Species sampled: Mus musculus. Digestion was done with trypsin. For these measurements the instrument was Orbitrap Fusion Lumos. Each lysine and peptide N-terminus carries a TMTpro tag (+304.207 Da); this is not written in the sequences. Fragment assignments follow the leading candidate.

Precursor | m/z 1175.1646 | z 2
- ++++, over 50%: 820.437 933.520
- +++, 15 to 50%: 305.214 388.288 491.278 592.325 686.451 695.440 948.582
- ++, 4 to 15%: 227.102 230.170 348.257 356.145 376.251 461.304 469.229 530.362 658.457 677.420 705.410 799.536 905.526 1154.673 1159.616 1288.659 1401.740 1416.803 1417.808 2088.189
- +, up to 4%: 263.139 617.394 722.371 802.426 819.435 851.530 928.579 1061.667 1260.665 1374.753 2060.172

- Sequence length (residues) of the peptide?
  16 residues in total.

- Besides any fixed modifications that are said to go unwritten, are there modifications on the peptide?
  The answer is no.

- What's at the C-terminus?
  Phenylalanine (F)

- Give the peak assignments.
  227.102 (int PE) | 263.139 (y2) | 305.214 (whole tag) | 348.257 (a1) | 356.145 (int PEE) | 376.251 (b1) | 469.229 (int LPEE) | 491.278 (b2) | 530.362 (int KP) | 592.325 (b3) | 686.451 (int PGVK) | 695.440 (y3) | 705.410 (b4) | 802.426 (b5-H2O) | 820.437 (b5) | 851.530 (y5) | 905.526 (a6) | 933.520 (b6) | 948.582 (y6) | 1061.667 (y7) | 1159.616 (b8) | 1260.665 (a9) | 1288.659 (b9) | 1401.740 (b10) | 1416.803 (y10)

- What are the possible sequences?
  ADTLDLPEELPGVKPF
Confidence: 99%

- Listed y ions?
  y2, y3, y5, y6, y7 and y10.